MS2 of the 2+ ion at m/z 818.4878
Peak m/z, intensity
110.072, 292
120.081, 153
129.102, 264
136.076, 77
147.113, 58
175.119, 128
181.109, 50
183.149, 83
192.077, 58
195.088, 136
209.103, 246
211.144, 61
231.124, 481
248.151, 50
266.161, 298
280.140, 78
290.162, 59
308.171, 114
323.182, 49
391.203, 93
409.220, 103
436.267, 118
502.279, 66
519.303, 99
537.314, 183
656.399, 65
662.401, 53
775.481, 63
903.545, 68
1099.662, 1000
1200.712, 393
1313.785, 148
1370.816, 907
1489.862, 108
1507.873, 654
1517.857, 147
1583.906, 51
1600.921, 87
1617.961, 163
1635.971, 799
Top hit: KHGLTPVQLALGFVR (99%)
Elemental formula: C76H126N22O18; Mass error: -0.6 ppm; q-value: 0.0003
Fragment annotation:
110.072	imm(H)
120.081	imm(F)
175.119	y1
195.088	int. HG
248.151	b2-H2O
266.161	b2
308.171	int. HGL
323.182	b3
409.220	int. HGLT
436.267	b4
519.303	b5-H2O
537.314	b5
662.401	y6
775.481	y7
903.545	y8
1099.662	y10
1200.712	y11
1313.785	y12
1370.816	y13
1489.862	y14-H2O
1507.873	y14
1635.971	p

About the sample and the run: Organism of origin: Brachypodium distachyon. The sample: material: leaf; health: healthy; extract: co-immunoprecipitation eluate, in-gel trypsin digest. Digestion enzyme: trypsin. Recorded on Q Exactive HF. Multiply charged fragments may be listed at their singly charged m/z, since the data were charge-deconvoluted.